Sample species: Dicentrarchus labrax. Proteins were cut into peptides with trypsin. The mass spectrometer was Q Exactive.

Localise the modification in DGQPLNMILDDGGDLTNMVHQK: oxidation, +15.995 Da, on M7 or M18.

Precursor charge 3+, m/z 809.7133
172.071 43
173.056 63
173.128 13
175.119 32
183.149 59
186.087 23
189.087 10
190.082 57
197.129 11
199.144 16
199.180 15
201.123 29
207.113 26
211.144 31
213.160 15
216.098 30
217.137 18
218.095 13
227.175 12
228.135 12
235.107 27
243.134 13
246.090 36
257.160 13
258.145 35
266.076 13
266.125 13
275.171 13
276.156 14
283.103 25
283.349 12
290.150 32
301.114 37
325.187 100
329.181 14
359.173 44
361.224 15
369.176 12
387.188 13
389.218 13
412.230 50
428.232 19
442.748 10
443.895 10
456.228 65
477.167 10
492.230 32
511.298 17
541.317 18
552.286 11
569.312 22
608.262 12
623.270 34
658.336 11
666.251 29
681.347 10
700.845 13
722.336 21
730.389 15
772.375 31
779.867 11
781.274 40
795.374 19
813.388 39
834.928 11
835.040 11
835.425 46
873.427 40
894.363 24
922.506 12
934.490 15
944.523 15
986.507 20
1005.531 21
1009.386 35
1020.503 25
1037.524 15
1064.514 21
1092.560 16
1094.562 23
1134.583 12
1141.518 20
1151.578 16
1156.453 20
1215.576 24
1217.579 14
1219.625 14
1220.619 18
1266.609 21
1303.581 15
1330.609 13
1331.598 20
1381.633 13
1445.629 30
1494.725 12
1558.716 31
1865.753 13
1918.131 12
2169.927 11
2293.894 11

The modification must be on M18, not on M7, to fit y6 at 772.375, y7 at 873.427 and y14 at 1558.716. Assigned site M18: DGQPLNMILDDGGDLTNM(ox)VHQK.

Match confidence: confident, 99%
Fragment ions: b2 at 173.056, y2-H2O at 257.160, y2-NH3 at 258.145, y2 at 275.171, b3-H2O at 283.103, b3 at 301.114, int(PLN) at 325.187, int(LTN) at 329.181, int(LNM) at 359.173, int(GDLT) at 387.188, y3 at 412.230, int(PLNM) at 456.228, y4 at 511.298, int(PLNMI) at 569.312, b6-NH3 at 608.262, y5 at 658.336, y6 at 772.375, y14++ at 779.867, y7 at 873.427, y8-CH4SO at 922.506, y8 at 986.507, y10-CH4SO at 1094.562, y11-CH4SO at 1151.578, y11 at 1215.576, y12-CH4SO at 1266.609, y12 at 1330.609, y13-CH4SO at 1381.633, y13 at 1445.629, y14-CH4SO at 1494.725, y14 at 1558.716